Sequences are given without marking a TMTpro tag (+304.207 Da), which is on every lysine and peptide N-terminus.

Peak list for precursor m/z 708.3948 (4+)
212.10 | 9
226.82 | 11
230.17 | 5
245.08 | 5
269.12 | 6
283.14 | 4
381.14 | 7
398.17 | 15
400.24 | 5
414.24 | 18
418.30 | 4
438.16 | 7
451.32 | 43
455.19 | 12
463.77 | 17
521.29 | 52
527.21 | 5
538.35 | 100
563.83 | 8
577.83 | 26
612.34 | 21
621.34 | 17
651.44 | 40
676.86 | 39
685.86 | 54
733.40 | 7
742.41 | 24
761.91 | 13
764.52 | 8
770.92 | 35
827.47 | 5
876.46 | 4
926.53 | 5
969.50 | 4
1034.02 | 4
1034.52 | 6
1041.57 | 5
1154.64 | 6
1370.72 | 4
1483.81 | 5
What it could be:
1. ISHGQVDLSELGPNADELLSK 90%
Mods: only the fixed ones | Formula: C111[13C]14H206N28[15N]4O41 | Calculated monoisotopic mass: 2829.5369 Da | Matched intensity: 92% | Bonds covered: 15 of 20 | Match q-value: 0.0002 | Measured neutral mass: 2829.550 Da | Order not fixed by the main ion series: S2-Q5, P13-N14, A15-D16
Fragment annotation: 538.35 -> y2 | 685.86 -> b10^2 | 521.29 -> b7^2 | 451.32 -> y1 | 651.44 -> y3 | 676.86 -> b10-H2O^2 | 770.92 -> b12^2 | 577.83 -> b8^2 | 742.41 -> b11^2 | 612.34 -> b9-H2O^2 | 414.24 -> b5^2 | 463.77 -> b6^2 | 621.34 -> b9^2 | 398.17 -> internal PNAD | 761.91 -> b12-H2O^2 | 212.10 -> internal PN | 764.52 -> y4 | 733.40 -> b11-H2O^2 | 1034.52 -> b17^2+i | 1154.64 -> b8 | 269.12 -> internal GPN | 1041.57 -> b7 | 926.53 -> b6 | 527.21 -> internal PNADE | 827.47 -> b5 | 1483.81 -> b11 | 245.08 -> internal DE | 1034.02 -> b17^2 | 1370.72 -> b10 | 418.30 -> b1 | 876.46 -> b14^2 | 283.14 -> internal PNA | 969.50 -> b16^2

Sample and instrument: Digested with trypsin. Instrument: Orbitrap Fusion Lumos.